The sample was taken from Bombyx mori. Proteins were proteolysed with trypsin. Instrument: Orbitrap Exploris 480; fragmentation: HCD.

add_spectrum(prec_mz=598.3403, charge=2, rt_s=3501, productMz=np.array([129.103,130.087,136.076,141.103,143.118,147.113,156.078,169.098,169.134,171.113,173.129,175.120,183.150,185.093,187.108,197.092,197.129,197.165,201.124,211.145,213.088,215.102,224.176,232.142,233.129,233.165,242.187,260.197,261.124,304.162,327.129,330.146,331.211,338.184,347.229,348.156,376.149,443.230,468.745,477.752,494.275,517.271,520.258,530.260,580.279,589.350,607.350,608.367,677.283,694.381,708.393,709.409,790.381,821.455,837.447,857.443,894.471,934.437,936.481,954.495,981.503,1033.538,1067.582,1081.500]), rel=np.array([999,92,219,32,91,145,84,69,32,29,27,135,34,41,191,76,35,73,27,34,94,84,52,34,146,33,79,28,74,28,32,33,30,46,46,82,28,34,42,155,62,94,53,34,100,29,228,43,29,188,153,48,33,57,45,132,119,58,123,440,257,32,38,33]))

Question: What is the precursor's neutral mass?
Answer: Subtract 1.00728 from the m/z and multiply the result by 2: 1194.666 Da.

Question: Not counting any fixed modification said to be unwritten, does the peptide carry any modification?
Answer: None.

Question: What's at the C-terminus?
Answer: Lysine, symbol K.

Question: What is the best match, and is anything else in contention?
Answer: KLPYSPYSIK
Confidence in the match: very strong, 99%

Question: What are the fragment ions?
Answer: {"y1-18": 129.103, "y1-17": 130.087, "immonium Y": 136.076, "y1": 147.113, "b2-18": 224.176, "b2": 242.187, "y2": 260.197, "internal PYS-18": 330.146, "y3": 347.229, "internal PYS": 348.156, "b8(2+)": 468.745, "y8(2+)": 477.752, "y5": 607.350, "y6": 694.381, "y7": 857.443, "b8": 936.481, "y8": 954.495, "y9": 1067.582}

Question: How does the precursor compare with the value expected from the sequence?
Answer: The error is +1.0 ppm relative to the theoretical m/z of 598.3397.